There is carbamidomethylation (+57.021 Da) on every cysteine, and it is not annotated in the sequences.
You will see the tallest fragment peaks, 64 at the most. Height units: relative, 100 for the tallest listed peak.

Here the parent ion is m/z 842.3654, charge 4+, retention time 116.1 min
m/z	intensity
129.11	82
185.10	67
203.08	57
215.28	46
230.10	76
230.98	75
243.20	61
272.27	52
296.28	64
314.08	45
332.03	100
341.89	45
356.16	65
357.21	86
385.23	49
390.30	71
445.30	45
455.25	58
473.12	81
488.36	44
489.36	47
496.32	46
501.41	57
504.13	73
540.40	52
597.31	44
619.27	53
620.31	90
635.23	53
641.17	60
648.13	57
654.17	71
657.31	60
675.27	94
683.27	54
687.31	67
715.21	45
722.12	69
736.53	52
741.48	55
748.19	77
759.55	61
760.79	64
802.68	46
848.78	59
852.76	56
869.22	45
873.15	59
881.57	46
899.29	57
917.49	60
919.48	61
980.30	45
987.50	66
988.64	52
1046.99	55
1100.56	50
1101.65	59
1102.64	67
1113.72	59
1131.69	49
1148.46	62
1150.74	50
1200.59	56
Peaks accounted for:
ion	m/z
y4	504.13
y5 +D	619.27
y10	1148.46
y15^2	869.22
b3 +TET	332.03
b6 +TEI	675.27
b15^2	873.15
a2	203.08
Best candidate: TETTEIIEIINDEENDDEDGKDNDDNNEK (prob. 90%)
Chemical formula: C133H208N36O66 | Mass error: +8.9 ppm | Bonds covered: 7 of 28 | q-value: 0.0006 | From protein: Protein ILM1 (ILM1, P47155) | Species: Saccharomyces cerevisiae | Order not fixed by the main ion series: T1-T3, T4-I6, I7-E14, D16-D19, G20-D24, N26-K29

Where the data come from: The sample originates from Saccharomyces cerevisiae. Proteins reduced/alkylated (TCEP, iodoacetamide), digested with LysC then trypsin, C18 desalted, phosphopeptides enriched with Ti(IV)-IMAC (flow-through kept for total protein); label-free LC-MS/MS on Orbitrap Fusion Lumos. Protein digestion was performed with trypsin. Instrument for these spectra: Orbitrap Fusion Lumos. MS2 resolution: low (0.5 m/z tolerance).